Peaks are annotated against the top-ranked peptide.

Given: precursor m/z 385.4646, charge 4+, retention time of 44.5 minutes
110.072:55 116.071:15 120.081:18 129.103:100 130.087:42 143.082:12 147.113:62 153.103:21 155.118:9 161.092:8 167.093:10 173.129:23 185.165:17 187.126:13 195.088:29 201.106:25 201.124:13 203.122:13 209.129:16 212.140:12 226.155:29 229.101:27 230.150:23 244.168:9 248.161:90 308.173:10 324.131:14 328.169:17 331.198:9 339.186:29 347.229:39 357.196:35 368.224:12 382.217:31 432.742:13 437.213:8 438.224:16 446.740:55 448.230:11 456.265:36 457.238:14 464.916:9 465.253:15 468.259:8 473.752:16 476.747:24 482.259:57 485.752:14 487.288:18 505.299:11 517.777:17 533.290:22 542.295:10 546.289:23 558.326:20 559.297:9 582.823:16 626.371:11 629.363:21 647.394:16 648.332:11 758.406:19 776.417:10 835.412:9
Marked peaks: 110.07 imm H, 116.07 y2-NH3++, 129.10 y1-H2O, 130.09 y1-NH3, 143.08 internal AA, 147.11 y1, 167.09 internal GH-CO, 173.13 internal TV-CO, 195.09 internal GH, 201.11 internal PM-CO, 201.12 internal TV, 209.13 b2-NH3, 226.16 b2, 229.10 internal PM, 230.15 y2-H2O, 248.16 y2, 308.17 internal LGH, 324.13 internal GHE, 328.17 internal PMV, 339.19 b3-H2O, 347.23 y3, 357.20 b3, 382.22 b7++, 437.21 internal LGHE, 438.22 b8-NH3++, 446.74 b8++, 456.27 b4, 457.24 y9++, 464.92 b14+++, 465.25 b14+++ isotope, 476.75 y10-H2O++, 482.26 b9++, 485.75 y10++, 487.29 y5-H2O, 505.30 y5, 517.78 b10++, 533.29 y11-H2O++, 542.30 y11++, 546.29 b11++, 558.33 y6-H2O, 582.82 y12-H2O++, 626.37 b6, 629.36 y7-H2O, 758.41 y8-H2O, 776.42 y8
Candidate peptides: {"KPMVLGHEAAGTVTK": "99%"}
PTMs: none | Molecular formula: C67H115N19O20S | Theoretical neutral mass: 1537.8286 Da | Share of listed intensity explained: 83% | Backbone bonds with an ion: 13 of 14 | Protein match: Sorbitol dehydrogenase (Sord, Q64442) | Residues the ladder does not order: K1-P2

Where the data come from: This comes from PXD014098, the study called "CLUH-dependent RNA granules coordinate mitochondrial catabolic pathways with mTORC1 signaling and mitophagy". Species of origin: Mus musculus. Digestion enzyme: trypsin. Mass spectrometer Q Exactive, fragmentation HCD.